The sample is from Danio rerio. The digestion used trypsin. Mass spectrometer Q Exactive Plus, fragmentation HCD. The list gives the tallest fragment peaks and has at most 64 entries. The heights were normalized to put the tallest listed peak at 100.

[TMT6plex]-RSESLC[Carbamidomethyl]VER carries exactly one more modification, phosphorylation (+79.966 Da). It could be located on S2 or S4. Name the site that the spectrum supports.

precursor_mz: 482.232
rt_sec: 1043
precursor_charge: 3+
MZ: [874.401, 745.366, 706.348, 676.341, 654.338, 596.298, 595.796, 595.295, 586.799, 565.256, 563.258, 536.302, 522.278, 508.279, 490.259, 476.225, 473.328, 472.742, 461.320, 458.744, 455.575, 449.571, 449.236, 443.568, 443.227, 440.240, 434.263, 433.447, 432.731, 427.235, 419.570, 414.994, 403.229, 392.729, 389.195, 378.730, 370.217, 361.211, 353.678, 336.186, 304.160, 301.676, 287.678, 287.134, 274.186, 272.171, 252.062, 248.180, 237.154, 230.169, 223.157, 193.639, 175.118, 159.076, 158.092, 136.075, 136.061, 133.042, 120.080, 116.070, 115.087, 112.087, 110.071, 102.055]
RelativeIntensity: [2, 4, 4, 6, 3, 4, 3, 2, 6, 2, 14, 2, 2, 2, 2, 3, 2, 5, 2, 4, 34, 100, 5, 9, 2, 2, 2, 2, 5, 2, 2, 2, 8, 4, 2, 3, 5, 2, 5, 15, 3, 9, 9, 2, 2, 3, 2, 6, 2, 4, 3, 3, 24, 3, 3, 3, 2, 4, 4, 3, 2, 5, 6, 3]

Evidence: b2^2 at 237.154 and b3^2 at 301.676. Fits S4. Does not fit S2. Modified at S4: [TMT6plex]-RSES[Phospho]LC[Carbamidomethyl]VER.

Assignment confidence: 0.99
Identified fragments:
ion	m/z
prec-H3PO4^3	449.57
y1	175.12
b4-H3PO4^2	336.19
y4	563.26
b3^2	301.68
y3	403.23
y5	676.34
b8-H3PO4^2	586.80
imm(R-NH3)	112.09
b6-H3PO4^2	472.74
cleaved tag	230.17
y6-H3PO4	745.37
imm(C(cam))	133.04
b5-H3PO4^2	392.73
y1-NH3	158.09
imm(E)	102.06
y2	304.16
prec-H2O^3	476.23
b1^2	193.64
b7-H3PO4^2	522.28
b2^2	237.15
y2-NH3	287.13
y7-H3PO4	874.40